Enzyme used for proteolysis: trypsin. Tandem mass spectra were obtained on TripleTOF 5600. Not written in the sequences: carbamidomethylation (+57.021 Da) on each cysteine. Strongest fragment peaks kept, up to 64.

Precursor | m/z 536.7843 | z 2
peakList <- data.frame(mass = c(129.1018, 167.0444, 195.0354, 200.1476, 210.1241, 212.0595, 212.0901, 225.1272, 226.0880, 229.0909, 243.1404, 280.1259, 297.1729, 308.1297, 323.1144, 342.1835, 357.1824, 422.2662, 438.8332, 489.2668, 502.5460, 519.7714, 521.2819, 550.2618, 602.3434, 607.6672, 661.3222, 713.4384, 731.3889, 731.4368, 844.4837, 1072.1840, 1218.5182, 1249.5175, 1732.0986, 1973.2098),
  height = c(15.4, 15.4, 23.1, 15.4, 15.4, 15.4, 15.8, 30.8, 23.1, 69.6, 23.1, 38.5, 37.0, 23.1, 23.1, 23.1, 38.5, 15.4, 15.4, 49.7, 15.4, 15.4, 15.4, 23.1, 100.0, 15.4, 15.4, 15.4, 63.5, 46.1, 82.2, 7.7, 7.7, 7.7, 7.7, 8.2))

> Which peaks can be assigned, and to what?
y1-H2O 129.10, b2 229.09, b3 342.18, y4 489.27, y5 602.34, y6 731.39, y7 844.48

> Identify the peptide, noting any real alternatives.
  NNLELENVK (very high)

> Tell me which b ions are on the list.
b2 and b3.

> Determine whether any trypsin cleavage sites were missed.
No.